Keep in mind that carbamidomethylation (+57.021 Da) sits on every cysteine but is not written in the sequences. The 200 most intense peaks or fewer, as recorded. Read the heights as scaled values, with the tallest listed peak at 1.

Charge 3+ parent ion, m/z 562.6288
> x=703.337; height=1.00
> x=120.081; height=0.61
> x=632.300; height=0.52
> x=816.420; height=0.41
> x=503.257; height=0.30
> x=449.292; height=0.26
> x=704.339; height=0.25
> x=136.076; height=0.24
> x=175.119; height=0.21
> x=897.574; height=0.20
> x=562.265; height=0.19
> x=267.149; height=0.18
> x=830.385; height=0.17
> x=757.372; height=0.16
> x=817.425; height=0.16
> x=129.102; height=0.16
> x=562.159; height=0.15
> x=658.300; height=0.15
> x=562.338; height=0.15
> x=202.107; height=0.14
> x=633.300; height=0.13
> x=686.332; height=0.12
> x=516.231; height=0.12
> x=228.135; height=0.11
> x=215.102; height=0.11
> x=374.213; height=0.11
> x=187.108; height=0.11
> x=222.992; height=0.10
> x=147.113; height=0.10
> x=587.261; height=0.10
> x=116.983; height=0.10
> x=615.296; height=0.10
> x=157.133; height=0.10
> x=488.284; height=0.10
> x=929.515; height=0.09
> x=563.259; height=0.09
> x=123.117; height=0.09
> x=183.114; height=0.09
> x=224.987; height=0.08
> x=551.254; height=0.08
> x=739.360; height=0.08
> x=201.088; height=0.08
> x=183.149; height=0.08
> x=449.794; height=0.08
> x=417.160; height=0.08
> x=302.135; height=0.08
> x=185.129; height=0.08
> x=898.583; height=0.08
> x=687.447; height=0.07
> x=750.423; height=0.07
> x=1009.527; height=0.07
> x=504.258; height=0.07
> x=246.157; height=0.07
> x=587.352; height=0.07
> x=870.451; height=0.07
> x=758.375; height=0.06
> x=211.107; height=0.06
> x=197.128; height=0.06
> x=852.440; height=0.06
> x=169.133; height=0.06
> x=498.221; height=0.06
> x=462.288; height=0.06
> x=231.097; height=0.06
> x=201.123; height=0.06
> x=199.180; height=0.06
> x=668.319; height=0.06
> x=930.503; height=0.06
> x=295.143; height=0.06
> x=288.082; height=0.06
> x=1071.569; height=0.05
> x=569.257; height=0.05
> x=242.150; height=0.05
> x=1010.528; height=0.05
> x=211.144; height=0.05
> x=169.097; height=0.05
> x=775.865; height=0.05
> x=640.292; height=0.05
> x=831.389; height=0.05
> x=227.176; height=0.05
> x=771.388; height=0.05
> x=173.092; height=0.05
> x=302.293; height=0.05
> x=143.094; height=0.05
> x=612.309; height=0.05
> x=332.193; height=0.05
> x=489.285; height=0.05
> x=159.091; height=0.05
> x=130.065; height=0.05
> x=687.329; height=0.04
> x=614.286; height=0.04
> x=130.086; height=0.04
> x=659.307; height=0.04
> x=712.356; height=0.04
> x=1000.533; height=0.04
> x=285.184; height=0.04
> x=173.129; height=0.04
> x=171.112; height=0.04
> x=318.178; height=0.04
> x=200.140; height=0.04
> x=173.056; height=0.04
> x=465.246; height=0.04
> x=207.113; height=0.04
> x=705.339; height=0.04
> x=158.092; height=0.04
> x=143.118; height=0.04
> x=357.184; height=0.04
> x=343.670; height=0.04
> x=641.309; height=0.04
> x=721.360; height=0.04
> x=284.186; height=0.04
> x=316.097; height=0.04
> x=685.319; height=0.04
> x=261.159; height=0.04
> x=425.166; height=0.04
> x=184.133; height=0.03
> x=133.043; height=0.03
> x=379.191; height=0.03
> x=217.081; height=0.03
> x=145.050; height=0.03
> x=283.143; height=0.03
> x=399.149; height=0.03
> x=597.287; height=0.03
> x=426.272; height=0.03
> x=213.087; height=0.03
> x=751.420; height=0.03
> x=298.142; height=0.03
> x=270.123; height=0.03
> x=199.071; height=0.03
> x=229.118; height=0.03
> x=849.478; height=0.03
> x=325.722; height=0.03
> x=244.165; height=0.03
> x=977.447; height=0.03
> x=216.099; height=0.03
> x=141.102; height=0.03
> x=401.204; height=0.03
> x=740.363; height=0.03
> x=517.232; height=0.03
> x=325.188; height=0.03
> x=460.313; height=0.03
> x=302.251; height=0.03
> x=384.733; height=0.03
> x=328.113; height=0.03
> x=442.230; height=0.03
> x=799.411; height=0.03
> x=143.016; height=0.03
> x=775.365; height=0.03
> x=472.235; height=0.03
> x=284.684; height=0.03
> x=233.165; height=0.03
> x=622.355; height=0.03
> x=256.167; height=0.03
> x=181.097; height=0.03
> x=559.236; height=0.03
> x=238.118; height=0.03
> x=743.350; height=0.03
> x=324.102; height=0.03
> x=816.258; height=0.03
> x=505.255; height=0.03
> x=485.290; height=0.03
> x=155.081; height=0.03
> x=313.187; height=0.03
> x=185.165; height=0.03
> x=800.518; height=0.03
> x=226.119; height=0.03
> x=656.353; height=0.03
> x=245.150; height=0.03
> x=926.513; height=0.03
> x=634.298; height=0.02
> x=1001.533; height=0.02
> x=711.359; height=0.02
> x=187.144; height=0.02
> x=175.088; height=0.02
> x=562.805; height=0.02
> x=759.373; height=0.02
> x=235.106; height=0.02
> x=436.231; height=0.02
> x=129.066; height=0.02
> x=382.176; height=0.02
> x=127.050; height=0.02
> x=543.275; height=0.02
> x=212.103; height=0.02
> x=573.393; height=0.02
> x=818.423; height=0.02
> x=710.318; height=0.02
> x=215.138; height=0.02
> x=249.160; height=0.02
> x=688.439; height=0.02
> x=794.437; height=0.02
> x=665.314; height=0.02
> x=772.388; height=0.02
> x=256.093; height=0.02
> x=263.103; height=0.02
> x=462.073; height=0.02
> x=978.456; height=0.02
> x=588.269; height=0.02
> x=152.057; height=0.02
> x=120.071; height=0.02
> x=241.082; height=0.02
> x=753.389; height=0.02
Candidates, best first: {"VDTEAVAALLAEEQAR": "very high, 99%"}
Modified residues: none
Elemental formula: C71H120N20O27
Intensity explained: 43%
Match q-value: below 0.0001
Source protein: 50S ribosomal protein L27, chloroplastic (Esi_0133_0066, D7FJF8)
Residues: 220-235
Order taken from the database: V1-D2, T3-A5
What each peak is: 175.119 is y(1) | 246.157 is y(2) | 374.213 is y(3) | 503.257 is y(4) | 632.300 is y(5) | 703.337 is y(6) | 816.420 is y(7) | 929.515 is y(8) | 1000.533 is y(9) | 1071.569 is y(10) | 215.102 is b(2) | 516.231 is b(5) | 615.296 is b(6) | 686.332 is b(7) | 757.372 is b(8) | 870.451 is b(9) | 158.092 is y(1)-NH3 | 357.184 is y(3)-NH3 | 614.286 is y(5)-H2O | 685.319 is y(6)-H2O | 298.142 is b(3)-H2O | 498.221 is b(5)-H2O | 597.287 is b(6)-H2O | 668.319 is b(7)-H2O | 739.360 is b(8)-H2O | 852.440 is b(9)-H2O | 187.108 is a(2) | 143.118 is AV-CO internal | 157.133 is AL-CO internal | 171.112 is AV internal | 173.092 is EA-CO internal | 185.129 is AL internal | 199.071 is DT-H2O internal | 199.180 is LL-CO internal | 201.088 is EA internal | 213.087 is TE-H2O internal | 217.081 is DT internal | 227.176 is LL internal | 231.097 is TE internal | 242.150 is AVA internal | 256.167 is AAL internal | 302.135 is TEA internal | 313.187 is AVAA internal | 401.204 is TEAV internal | 417.160 is DTEA internal | 504.258 is y(4) iso1 | 517.232 is b(5) iso1 | 633.300 is y(5) iso1 | 634.298 is y(5) iso2 | 687.329 is b(7) iso1 | 704.339 is y(6) iso1 | 705.339 is y(6) iso2 | 740.363 is b(8)-H2O iso1 | 758.375 is b(8) iso1 | 759.373 is b(8) iso2 | 817.425 is y(7) iso1 | 818.423 is y(7) iso2 | 1001.533 is y(9) iso1

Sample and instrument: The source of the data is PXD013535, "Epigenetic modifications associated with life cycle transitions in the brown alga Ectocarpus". Sample from Ectocarpus siliculosus. Experimental condition: strain: Ec32; material: histones from isolated nuclei; extract: acid-extracted histones, SDS-PAGE gel band, protease digest. Peptides were produced with trypsin as the protease. Mass spectrometer Q Exactive HF-X, fragmentation HCD.